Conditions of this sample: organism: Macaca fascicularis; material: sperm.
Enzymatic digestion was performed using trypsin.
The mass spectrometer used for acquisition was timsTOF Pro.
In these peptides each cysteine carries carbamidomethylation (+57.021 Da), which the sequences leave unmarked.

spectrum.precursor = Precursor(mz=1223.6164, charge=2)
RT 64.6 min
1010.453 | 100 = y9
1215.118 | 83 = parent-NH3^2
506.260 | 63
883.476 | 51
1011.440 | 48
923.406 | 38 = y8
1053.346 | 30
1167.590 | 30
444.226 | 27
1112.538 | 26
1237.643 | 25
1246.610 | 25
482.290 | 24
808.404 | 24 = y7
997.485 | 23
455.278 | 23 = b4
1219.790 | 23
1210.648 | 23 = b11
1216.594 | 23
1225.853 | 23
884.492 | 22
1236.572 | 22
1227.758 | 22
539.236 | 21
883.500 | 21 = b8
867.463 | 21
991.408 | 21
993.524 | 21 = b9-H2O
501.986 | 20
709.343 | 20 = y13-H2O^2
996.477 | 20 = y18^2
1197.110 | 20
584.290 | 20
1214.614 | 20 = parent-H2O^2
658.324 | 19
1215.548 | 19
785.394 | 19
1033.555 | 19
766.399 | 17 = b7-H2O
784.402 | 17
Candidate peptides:
1. ILDINSQVQQALLSDTSNPAYR	0.90
Formula: C105H172N30O37 | Share of listed intensity explained: 36% | Bond coverage: 6 of 21 | Neutral mass: 2445.218 Da | Residues the ladder does not order: I1-I4, N5-V8, Q9-A11, T16-R22